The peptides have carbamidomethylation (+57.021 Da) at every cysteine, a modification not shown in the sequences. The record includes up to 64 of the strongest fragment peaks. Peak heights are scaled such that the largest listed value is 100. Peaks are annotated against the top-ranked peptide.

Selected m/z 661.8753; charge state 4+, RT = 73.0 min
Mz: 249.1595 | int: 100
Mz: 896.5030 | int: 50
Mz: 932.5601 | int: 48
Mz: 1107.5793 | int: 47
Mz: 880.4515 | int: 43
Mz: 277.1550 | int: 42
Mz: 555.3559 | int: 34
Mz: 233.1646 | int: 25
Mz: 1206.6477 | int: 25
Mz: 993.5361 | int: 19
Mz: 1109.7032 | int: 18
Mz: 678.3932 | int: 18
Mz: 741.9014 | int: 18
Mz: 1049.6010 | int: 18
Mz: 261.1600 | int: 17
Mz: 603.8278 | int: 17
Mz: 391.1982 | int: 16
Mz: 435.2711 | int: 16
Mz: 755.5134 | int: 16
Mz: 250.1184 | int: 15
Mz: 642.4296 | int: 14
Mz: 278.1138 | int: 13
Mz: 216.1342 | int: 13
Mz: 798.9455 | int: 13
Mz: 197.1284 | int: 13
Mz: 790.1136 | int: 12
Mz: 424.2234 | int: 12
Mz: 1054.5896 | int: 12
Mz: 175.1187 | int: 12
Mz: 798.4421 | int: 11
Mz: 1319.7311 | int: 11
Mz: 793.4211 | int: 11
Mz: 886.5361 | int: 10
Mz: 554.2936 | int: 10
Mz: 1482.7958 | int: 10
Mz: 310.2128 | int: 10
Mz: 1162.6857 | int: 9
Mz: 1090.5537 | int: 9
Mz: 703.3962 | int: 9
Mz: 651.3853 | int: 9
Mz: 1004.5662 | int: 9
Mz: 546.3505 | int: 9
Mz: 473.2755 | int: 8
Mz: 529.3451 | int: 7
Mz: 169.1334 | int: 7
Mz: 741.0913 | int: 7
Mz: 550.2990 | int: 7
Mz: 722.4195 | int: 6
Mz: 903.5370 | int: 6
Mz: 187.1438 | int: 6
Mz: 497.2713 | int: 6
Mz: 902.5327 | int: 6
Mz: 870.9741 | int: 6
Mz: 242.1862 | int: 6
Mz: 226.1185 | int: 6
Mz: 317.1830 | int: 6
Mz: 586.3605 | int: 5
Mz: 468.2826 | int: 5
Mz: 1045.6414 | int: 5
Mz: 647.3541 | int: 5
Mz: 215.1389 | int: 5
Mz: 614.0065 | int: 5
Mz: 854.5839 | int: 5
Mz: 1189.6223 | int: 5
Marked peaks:
175.12 → y_1 +R
435.27 → y_3 +FI
550.30 → y_4 +D
678.39 → y_5 +K
793.42 → y_6 +D
880.45 → y_7 +S
993.54 → y_8 +L
497.27 → y_8++
1107.58 → y_9 +N
554.29 → y_9++
1206.65 → y_10 +V
603.83 → y_10++
1319.73 → y_11 +L
1482.80 → y_12 +Y
741.90 → y_12++
798.44 → y_13++ +I
896.50 → y_15++ +PV
1054.59 → y_18++ +TSK
703.40 → y_18+++
741.09 → y_19+++ +L
790.11 → y_20+++ +F
277.16 → b_2 +YL
424.22 → b_3 +F
1049.60 → b_9
1162.69 → b_10 +I
1090.55 → y_9-NH3
1189.62 → y_10-NH3
249.16 → a_2
169.13 → internal PV-CO
187.14 → internal LT-CO
197.13 → internal PV
215.14 → internal LT
216.13 → internal SK
233.16 → internal LF-CO
261.16 → internal LF
310.21 → internal PVI
317.18 → internal TSK
391.20 → internal KDF
473.28 → internal PVIY
586.36 → internal PVIYL
798.95 → y_13++ isotope
Best match: YLFLTSKPVIYLVNLSDKDFIR
Assignment confidence: high, 99%
PTMs: none | Chemical formula: C127H198N28O33 | Monoisotopic mass: 2643.4676 Da | Share of listed intensity explained: 73% | Bonds covered: 16 of 21 | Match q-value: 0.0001 | Observed mass: 2643.472 Da | Order not fixed by the main ion series: Y1-L2, T5-K7, P8-V9, F20-I21

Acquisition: The sample material stems from Drosophila melanogaster. For digestion, trypsin was used. The mass spectrometer used was Orbitrap Eclipse, with HCD as the fragmentation method.